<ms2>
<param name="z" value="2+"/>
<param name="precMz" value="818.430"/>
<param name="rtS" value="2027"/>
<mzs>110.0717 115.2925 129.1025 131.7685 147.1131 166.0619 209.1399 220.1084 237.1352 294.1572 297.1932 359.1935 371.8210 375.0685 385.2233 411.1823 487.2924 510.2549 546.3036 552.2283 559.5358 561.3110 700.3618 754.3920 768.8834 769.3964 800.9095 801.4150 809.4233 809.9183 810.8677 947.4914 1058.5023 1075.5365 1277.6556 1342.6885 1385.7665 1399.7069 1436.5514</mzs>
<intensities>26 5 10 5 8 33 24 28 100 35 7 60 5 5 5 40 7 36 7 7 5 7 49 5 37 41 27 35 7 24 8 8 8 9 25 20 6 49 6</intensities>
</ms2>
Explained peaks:
m/z 147.11: y1 +K
m/z 359.19: y3 +PN(deam)
m/z 487.29: y4 +K
m/z 947.49: y9
m/z 1075.54: y10 +Q
m/z 1342.69: y13 +PGI
m/z 1399.71: y14 +G
m/z 700.36: y14++
m/z 768.88: y15++ +H
m/z 237.14: b2 +VH
m/z 294.16: b3 +G
m/z 561.31: b6 +PGI
m/z 1277.66: b13
m/z 129.10: y1-H2O
m/z 1058.50: y10-NH3
m/z 209.14: a2
m/z 809.42: precursor-H2O++
m/z 809.92: precursor-NH3++
m/z 110.07: immonium H
Candidates: {"VHGPGIQSGTTNKPN(deam)K": "99%"}
Mods: deamidation on N15
Chemical formula: C69H114N22O24
Calculated monoisotopic mass: 1634.8376 Da
Backbone bonds with an ion: 8 of 15
Observed mass: 1634.845 Da

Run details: Species sampled: Homo sapiens. HLA class I complexes immunoaffinity purified from cells, peptides eluted; some samples SILAC labelled or SCX fractionated; LC-MS/MS on Q Exactive. Sample conditions: material: cells; extract: HLA class I bound peptides (immunoprecipitation); fraction: SCX fraction 3. The method of fragmentation was HCD.